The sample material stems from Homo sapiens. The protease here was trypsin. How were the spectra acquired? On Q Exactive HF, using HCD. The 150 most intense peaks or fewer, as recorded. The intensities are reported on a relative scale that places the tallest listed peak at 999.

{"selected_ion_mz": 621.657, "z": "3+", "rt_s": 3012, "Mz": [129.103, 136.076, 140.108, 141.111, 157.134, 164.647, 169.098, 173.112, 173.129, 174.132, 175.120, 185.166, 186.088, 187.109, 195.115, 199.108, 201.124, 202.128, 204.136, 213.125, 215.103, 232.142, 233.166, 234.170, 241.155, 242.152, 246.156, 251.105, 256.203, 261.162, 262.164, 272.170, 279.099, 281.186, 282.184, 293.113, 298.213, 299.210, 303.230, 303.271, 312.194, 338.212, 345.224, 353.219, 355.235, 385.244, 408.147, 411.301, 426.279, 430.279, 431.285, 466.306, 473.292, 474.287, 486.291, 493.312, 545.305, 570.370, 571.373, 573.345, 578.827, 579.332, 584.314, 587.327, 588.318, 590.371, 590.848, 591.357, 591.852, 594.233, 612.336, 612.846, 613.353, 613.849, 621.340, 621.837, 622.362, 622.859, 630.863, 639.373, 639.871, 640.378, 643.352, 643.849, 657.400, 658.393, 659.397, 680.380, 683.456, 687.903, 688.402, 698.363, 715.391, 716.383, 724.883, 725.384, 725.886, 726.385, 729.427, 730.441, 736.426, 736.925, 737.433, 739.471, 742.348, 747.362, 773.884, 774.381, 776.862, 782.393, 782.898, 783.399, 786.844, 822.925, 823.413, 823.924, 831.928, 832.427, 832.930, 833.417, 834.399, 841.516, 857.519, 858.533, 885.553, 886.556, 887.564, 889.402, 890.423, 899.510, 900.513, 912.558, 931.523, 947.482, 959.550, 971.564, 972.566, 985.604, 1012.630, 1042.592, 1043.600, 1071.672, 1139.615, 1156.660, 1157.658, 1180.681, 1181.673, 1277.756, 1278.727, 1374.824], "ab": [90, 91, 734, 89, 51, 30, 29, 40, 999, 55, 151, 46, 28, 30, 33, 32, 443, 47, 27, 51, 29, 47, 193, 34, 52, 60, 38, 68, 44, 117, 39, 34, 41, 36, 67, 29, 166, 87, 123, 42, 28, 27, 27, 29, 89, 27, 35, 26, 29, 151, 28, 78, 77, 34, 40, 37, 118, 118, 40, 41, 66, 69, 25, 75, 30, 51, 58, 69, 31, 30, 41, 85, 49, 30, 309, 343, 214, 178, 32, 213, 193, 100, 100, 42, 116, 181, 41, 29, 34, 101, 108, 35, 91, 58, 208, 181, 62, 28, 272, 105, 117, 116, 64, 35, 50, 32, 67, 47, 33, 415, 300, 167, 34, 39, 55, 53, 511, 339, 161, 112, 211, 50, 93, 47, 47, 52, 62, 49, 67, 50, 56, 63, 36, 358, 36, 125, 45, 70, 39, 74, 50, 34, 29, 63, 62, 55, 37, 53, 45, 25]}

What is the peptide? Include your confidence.
SLVDYENANKALDK(prop)AR
ID confidence: 90%

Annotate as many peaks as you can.
y1 +R 175.12, y2 +A 246.16, y3 +K(prop) 430.28, y4 +D 545.31, y5 +L 658.39, y6 +A 729.43, y7 +K 857.52, y8 +N 971.56, y8²⁺ 486.29, y9 +A 1042.59, y10 +N 1156.66, y10²⁺ 578.83, y11²⁺ +E 643.35, y12²⁺ +Y 724.88, y13²⁺ +D 782.39, y14²⁺ +V 831.93, b2 +SL 201.12, y10-NH3 1139.62, y13-NH3²⁺ 773.88, y14-H2O²⁺ 822.93, y14-NH3²⁺ 823.41, b3-H2O 282.18, a2 173.13, internal-NA 186.09, internal-VD-CO 187.11, internal-VD 215.10, internal-DY-CO 251.11, internal-DY 279.10, internal-YE 293.11, Imm-Y 136.08, a2+i 174.13, b2+i 202.13, y3+i 431.29, y10²⁺+i 579.33, y11²⁺+i 643.85, y5+i 659.40, y12²⁺+i 725.38, y12²⁺+2i 725.89, y12²⁺+3i 726.39, y13-NH3²⁺+i 774.38, y13²⁺+i 782.90, y13²⁺+2i 783.40, y14²⁺+i 832.43, y14²⁺+2i 832.93, y8+i 972.57, y9+i 1043.60, y10+i 1157.66

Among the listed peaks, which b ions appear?
b2.